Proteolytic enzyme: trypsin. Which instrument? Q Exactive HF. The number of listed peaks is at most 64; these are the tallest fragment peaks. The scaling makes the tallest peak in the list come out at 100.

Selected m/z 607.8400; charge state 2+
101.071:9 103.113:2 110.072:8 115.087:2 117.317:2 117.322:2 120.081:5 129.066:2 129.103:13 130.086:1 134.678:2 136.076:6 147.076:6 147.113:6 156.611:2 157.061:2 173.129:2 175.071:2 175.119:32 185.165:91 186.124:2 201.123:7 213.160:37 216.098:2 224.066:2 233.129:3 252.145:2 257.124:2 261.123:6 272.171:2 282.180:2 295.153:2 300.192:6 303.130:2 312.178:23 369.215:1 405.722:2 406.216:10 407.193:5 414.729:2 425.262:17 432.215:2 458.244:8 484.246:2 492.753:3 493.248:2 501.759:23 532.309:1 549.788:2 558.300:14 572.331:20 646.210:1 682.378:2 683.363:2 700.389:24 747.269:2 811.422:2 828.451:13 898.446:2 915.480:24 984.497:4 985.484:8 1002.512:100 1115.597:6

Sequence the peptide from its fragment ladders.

Given a precursor m/z of 607.8400 and a charge of 2+, the neutral mass equals 1213.665 Da.

y series, read from the C-terminus, starting from water plus a proton (19.018):
y1 175.119: +156.101 = R
y2 312.178: +137.059 = H
y3 425.262: +113.084 = L/I
y4 572.331: +147.069 = F
y5 700.389: +128.058 = Q
y6 828.451: +128.062 = Q
y7 915.480: +87.029 = S
y8 1002.512: +87.032 = S
y9 1115.597: +113.085 = L/I
From the last y ion to the whole peptide (MH+): 99.08 = V

Reading the b ions from the N-terminus, with a proton (1.007) as the start:
b2 213.160: +212.153 = possibly L/I + V (order not shown)
b3 300.192: +87.032 = S

Matched peptide: VLSSQQFLHR. Calculated mass: 1213.657 Da. The ladders do not distinguish L from I.

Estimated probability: 99%
Fragment matches: 101.071: imm. Q; 110.072: imm. H; 120.081: imm. F; 147.076: internal-SS-CO; 157.061: internal-SS-H2O; 173.129: internal-LS-CO; 175.071: internal-SS; 175.119: y1; 185.165: a2; 201.123: internal-LS; 213.160: b2; 216.098: internal-SQ; 257.124: internal-QQ; 282.180: b3-H2O; 295.153: y2-NH3; 300.192: b3; 303.130: internal-SSQ; 312.178: y2; 369.215: b4-H2O; 406.216: y6-NH3^2+; 414.729: y6^2+; 425.262: y3; 458.244: y7^2+; 492.753: y8-H2O^2+; 493.248: y8-NH3^2+; 501.759: y8^2+; 549.788: y9-NH3^2+; 558.300: y9^2+; 572.331: y4; 683.363: y5-NH3; 700.389: y5; 811.422: y6-NH3; 828.451: y6; 898.446: y7-NH3; 915.480: y7; 984.497: y8-H2O; 985.484: y8-NH3; 1002.512: y8; 1115.597: y9